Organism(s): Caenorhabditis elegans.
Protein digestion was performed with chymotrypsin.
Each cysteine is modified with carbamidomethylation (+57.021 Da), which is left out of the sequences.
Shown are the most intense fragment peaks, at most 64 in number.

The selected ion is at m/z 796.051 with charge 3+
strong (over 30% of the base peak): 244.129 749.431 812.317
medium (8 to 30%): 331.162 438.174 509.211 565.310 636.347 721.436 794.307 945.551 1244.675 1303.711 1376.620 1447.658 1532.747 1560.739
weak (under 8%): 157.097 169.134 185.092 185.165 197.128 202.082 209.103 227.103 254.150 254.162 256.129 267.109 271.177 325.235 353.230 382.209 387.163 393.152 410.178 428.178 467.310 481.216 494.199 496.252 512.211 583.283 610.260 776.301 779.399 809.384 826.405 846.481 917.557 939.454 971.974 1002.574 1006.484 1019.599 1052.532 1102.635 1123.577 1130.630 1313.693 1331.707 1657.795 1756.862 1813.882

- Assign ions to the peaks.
  244.129 = y2 +PQ, 331.162 = y3 +S, 826.405 = y8, 438.174 = b4, 509.211 = b5 +A, 610.260 = b6 +T, 812.317 = b8 +SD, 1376.620 = b13, 1447.658 = b14 +A, 1560.739 = b15 +L, 1657.795 = b16 +P, 1756.862 = b17 +V, 1813.882 = b18 +G, 227.103 = y2-NH3, 428.178 = y4-NH3, 809.384 = y8-NH3, 779.399 = y15-NH3++, 794.307 = b8-H2O, 410.178 = a4, 481.216 = a5, 1532.747 = a15, 157.097 = internal VG, 169.134 = internal VP-CO, 185.092 = internal SP, 197.128 = internal VP, 202.082 = internal NS, 209.103 = internal HA, 254.150 = internal PVG, 254.162 = internal PR, 267.109 = internal EH, 353.230 = internal PRV, 382.209 = internal PVGQ, 387.163 = internal GQNS, 496.252 = internal PVGQN, 565.310 = internal PRVPD, 583.283 = internal PVGQNS, 636.347 = internal PRVPDA

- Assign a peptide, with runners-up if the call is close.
  GNEHATSDPRVPDALPVGQNSPQ
Probability correct: 99%